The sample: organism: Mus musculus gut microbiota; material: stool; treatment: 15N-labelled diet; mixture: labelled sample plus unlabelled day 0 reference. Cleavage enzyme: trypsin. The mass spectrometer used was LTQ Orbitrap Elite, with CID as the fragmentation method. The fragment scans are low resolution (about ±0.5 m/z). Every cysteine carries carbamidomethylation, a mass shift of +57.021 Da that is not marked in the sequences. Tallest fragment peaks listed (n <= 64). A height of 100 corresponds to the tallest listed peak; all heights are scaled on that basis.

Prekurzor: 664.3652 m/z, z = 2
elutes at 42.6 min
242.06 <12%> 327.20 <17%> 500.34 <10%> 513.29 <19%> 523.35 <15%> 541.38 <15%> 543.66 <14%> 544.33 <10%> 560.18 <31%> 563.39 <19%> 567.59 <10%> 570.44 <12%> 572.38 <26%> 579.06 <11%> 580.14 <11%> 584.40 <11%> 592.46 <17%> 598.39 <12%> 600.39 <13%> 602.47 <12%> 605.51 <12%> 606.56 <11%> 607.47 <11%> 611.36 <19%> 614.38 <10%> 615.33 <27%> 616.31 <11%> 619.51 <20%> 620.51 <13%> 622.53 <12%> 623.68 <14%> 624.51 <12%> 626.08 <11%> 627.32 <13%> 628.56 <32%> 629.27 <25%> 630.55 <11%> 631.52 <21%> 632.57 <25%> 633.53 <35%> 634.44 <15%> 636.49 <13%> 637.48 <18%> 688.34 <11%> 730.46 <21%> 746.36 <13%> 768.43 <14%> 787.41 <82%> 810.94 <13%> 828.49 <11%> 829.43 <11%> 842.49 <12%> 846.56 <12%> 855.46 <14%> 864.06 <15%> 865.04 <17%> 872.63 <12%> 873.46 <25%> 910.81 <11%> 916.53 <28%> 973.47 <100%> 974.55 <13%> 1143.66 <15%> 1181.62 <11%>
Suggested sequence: ALGLGEGAVNEAVK
Match confidence: 0.99
Modifications: none
Molecular formula: C57H98N16O20
Monoisotopic mass: 1326.7143 Da
Error: +1.1 ppm
Share of listed intensity explained: 37%
Cleavages seen: 8 of 13
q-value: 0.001
Measured neutral mass: 1326.716 Da
Termini: one end was not made by the enzyme
Assignments:
* 242.06 = b3
* 327.20 = a4
* 513.29 = a6
* 523.35 = b6-H2O
* 541.38 = b6
* 560.18 = y5
* 572.38 = y12 2+
* 598.39 = b7
* 730.46 = y7
* 768.43 = b9
* 787.41 = y8
* 916.53 = y9
* 973.47 = y10
* 974.55 = y10 M+1
* 1143.66 = y12
* 1181.62 = b13